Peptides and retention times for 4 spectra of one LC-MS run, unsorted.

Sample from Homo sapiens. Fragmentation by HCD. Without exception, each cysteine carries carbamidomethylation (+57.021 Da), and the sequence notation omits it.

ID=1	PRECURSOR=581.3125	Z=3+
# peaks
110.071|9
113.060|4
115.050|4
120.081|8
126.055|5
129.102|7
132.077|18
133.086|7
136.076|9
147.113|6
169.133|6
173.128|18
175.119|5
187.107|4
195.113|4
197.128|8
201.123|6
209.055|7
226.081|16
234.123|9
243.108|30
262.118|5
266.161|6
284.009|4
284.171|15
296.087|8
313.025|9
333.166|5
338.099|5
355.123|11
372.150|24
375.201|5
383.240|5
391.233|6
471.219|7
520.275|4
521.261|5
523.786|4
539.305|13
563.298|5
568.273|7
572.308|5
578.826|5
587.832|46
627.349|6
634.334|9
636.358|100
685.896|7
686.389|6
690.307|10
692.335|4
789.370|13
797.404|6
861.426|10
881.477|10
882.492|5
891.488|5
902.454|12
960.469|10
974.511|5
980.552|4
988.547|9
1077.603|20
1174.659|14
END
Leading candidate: NQEVPPPVEQQLVHK
Confidence: 99%
Runners-up: none in contention
Fragment assignments: 110.071 is H immonium, 129.102 is y1-H2O, 147.113 is y1, 169.133 is int(VP-CO), 195.113 is int(PP), 197.128 is int(VP), 226.081 is b2-NH3, 243.108 is b2, 266.161 is y2-H2O, 284.171 is y2, 355.123 is b3-NH3, 372.150 is b3, 383.240 is y3, 391.233 is int(VPPP), 471.219 is b4, 520.275 is int(PPPVE), 539.305 is y9^2+, 568.273 is b5, 578.826 is y10-H2O^2+, 587.832 is y10^2+, 627.349 is y11-H2O^2+, 636.358 is y11^2+, 685.896 is y12^2+, 881.477 is y7, 980.552 is y8, 1077.603 is y9, 1174.659 is y10
RT: 39.6 min

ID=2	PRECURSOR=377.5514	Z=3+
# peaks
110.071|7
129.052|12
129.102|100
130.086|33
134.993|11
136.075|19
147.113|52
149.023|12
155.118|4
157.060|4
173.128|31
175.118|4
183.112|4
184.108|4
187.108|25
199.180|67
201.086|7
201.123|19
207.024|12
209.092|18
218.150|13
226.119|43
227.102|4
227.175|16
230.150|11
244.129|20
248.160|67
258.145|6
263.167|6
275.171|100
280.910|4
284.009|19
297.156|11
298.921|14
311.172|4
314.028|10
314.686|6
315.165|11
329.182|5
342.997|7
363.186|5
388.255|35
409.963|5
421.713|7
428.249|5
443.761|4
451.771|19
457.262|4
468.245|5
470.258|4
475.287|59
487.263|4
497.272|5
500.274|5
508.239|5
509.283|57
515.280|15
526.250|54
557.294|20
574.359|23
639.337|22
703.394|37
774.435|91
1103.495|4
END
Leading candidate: IDKAEVSIGAK
Confidence: 99%
Runners-up: none in contention
Fragment assignments: 129.102 is y1-H2O, 130.086 is y1-NH3, 147.113 is y1, 187.108 is int(VS), 201.086 is int(AE), 201.123 is a2, 218.150 is y2, 244.129 is int(DK), 258.145 is y3-NH3, 275.171 is y3, 311.172 is int(KAE-H2O), 315.165 is int(DKA), 329.182 is int(KAE), 388.255 is y4, 428.249 is b4, 451.771 is y9^2+, 475.287 is y5, 500.274 is y10-H2O^2+, 509.283 is y10^2+, 557.294 is b5, 574.359 is y6, 639.337 is b6-NH3, 703.394 is y7, 774.435 is y8
RT: 30.6 min

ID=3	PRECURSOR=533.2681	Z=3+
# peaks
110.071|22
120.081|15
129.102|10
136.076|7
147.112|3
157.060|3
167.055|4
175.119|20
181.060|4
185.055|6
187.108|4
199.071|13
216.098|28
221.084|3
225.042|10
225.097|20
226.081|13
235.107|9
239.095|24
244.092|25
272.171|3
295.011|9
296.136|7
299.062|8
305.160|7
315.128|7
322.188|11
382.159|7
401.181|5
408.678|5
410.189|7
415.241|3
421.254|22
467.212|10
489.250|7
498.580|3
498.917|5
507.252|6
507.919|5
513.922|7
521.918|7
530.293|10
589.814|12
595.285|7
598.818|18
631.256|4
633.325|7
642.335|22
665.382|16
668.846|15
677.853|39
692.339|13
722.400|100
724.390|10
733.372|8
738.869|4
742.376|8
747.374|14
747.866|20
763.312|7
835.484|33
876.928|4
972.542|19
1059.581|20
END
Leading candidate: NEASHSHLGMLVFR
Confidence: 99%
Runners-up: none in contention
Fragment assignments: 110.071 is H immonium, 120.081 is F immonium, 175.119 is y1, 216.098 is a2, 225.097 is int(SH), 226.081 is b2-H2O, 244.092 is b2, 296.136 is int(ASH), 305.160 is y2-NH3, 315.128 is b3, 322.188 is y2, 382.159 is b7^2+, 421.254 is y3, 467.212 is b9^2+, 530.293 is y9^2+, 589.814 is y10-H2O^2+, 598.818 is y10^2+, 633.325 is y11-H2O^2+, 642.335 is y11^2+, 665.382 is y5, 668.846 is y12-H2O^2+, 677.853 is y12^2+, 722.400 is y6, 733.372 is y13-H2O^2+, 742.376 is y13^2+, 763.312 is b7, 835.484 is y7, 972.542 is y8, 1059.581 is y9
RT: 44.9 min

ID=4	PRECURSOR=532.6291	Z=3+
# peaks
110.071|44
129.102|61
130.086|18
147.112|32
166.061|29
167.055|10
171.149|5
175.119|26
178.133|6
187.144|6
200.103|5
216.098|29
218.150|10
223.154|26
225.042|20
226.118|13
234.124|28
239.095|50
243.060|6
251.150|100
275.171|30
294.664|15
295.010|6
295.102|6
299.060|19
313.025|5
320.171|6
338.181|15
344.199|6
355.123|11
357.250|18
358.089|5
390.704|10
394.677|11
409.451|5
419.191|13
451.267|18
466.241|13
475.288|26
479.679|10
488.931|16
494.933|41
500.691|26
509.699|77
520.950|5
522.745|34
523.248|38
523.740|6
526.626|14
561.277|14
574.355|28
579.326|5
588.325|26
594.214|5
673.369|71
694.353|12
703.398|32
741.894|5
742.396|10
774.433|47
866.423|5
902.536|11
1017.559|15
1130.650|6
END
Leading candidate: LHSQIDKAEVSIGAK
Confidence: 99%
Runners-up: none in contention
Fragment assignments: 110.071 is H immonium, 129.102 is y1-H2O, 130.086 is y1-NH3, 147.112 is y1, 216.098 is int(SQ), 218.150 is y2, 223.154 is a2, 251.150 is b2, 275.171 is y3, 320.171 is b3-H2O, 338.181 is b3, 466.241 is b4, 475.288 is y5, 494.933 is y14^3+, 526.626 is precursor-H2O^3+, 574.355 is y6, 579.326 is b5, 673.369 is y13^2+, 694.353 is b6, 703.398 is y7, 741.894 is y14^2+, 774.433 is y8, 902.536 is y9, 1017.559 is y10, 1130.650 is y11
RT: 34.3 min